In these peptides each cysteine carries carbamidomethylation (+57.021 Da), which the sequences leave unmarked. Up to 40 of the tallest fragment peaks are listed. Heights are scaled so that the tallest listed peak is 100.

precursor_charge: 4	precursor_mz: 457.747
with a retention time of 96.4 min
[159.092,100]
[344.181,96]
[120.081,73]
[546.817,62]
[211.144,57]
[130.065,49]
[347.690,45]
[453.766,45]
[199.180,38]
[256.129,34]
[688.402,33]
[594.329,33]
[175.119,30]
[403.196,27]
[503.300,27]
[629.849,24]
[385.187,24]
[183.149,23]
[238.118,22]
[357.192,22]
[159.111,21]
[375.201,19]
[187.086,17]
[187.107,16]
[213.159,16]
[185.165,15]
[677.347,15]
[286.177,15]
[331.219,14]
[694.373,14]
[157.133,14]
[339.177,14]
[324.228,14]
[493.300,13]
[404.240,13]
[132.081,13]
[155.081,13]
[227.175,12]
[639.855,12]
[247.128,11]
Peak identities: {"120.08": "immonium F", "155.08": "b(2)", "159.09": "immonium W", "159.11": "internal-SV-CO", "175.12": "y(1)", "183.15": "internal-IP-CO", "185.17": "internal-VI-CO", "187.11": "internal-SV", "211.14": "internal-IP", "213.16": "internal-VI", "238.12": "b(3)-H2O", "256.13": "b(3)", "286.18": "internal-SVV", "331.22": "y(2)", "339.18": "y(5)-NH3^2+", "347.69": "y(5)^2+", "375.20": "a(4)", "385.19": "b(4)-H2O", "403.20": "b(4)", "453.77": "y(7)^2+", "503.30": "y(8)^2+", "546.82": "y(9)^2+", "639.86": "y(10)^2+", "677.35": "y(5)-NH3", "694.37": "y(5)"}
Best candidate: (+26)-AGTFFWSVVIPHERR
Confidence in the match: 0.90
Other contenders: nothing close
Calculated mass: 1826.9580 Da | Explained intensity: 65% | Cleavages seen: 10 of 14 | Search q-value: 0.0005 | Neutral mass: 1826.959 Da | Order taken from the database: A1-G2, V9-I10, P11-E13

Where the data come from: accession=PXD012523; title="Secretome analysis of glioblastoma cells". Taxonomy: Homo sapiens. Conditions of this sample: strain: LN308 glioblastoma cell line; material: conditioned medium (secretome); medium: serum-free DMEM; extract: ethanol-precipitated proteins, tryptic digest. Enzyme used for proteolysis: trypsin. Run on Q Exactive, fragmented with HCD.